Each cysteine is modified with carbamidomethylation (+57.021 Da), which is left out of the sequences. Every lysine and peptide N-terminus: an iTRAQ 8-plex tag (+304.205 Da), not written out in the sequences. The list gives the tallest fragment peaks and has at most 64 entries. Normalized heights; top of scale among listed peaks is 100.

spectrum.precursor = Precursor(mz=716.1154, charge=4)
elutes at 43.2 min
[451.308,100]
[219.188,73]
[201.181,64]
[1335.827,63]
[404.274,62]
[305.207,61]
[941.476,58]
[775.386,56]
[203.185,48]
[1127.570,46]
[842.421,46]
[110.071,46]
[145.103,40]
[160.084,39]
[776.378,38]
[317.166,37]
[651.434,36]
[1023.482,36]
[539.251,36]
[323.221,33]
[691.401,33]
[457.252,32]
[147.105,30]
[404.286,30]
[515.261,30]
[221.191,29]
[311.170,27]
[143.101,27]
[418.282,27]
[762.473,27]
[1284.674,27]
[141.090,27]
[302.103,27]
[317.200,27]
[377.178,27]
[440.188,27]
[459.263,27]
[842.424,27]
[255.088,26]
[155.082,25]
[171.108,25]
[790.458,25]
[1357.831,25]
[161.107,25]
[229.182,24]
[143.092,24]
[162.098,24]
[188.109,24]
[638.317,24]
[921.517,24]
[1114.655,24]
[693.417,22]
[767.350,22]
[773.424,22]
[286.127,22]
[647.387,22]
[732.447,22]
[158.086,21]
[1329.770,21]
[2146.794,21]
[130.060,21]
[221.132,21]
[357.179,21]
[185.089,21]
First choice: VHDEGVWALQVNDAFTHVYSGGR
Confidence: 90%
Alternative assignments: -
PTMs: only the fixed ones
Molecular formula: C121[13C]7H189N36[15N]O38
Theoretical neutral mass: 2860.4199 Da
Mass error: +4.4 ppm
Protein match: WD repeat-containing protein 48 (Wdr48, Q8BH57)
Location: 250-272
Labelled peaks:
H immonium: 110.071
b1: 404.286
y5: 539.251
y6: 638.317
y14-NH3²⁺: 767.350
y7: 775.386
b5: 842.424
b6: 941.476
y9: 1023.482
b7: 1127.570

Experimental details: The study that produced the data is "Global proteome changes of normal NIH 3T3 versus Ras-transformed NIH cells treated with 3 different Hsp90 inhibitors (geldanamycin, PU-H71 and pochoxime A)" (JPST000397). Taxon: Mus musculus. Conditions of this sample: material: cultured fibroblast cells; time: 24 h treatment; medium: DMEM with 10% fetal bovine serum; mixed in run: normal NIH-3T3 and Ras-transformed NIH-3T3 cells treated with vehicle (DMSO), geldanamycin, PU-H71 or pochoxime A. Digestion enzyme: trypsin. Run on TripleTOF 5600.